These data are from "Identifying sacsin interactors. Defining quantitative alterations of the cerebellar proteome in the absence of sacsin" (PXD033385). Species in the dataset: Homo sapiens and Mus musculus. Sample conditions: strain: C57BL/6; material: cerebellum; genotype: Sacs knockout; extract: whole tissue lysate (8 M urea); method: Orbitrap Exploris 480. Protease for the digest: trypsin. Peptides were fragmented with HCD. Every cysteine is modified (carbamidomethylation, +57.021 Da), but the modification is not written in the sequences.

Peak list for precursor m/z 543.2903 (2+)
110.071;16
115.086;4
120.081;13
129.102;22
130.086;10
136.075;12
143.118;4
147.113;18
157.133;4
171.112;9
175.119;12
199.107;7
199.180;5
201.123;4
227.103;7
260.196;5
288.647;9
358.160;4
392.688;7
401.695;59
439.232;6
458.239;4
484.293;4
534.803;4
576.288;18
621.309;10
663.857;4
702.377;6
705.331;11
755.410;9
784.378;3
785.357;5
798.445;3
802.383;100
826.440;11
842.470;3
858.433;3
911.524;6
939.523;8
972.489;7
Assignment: LGIPEHTYR (confidence 99%)
Mods: none
Share of listed intensity explained: 65%
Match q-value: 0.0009
Protein match: Thy-1 membrane glycoprotein (Thy1, P01831)
Position in protein: 68-76
Protein's organism: Mus musculus
Neutral mass: 1084.566 Da
Assignments: {"110.071": "immonium H", "136.075": "immonium Y", "143.118": "a2", "171.112": "b2", "175.119": "y1", "199.107": "int PE-CO", "227.103": "int PE", "288.647": "y4 2+", "392.688": "y6-H2O 2+", "401.695": "y6 2+", "439.232": "y3", "458.239": "y7 2+", "576.288": "y4", "705.331": "y5", "784.378": "y6-H2O", "785.357": "y6-NH3", "802.383": "y6", "972.489": "y8"}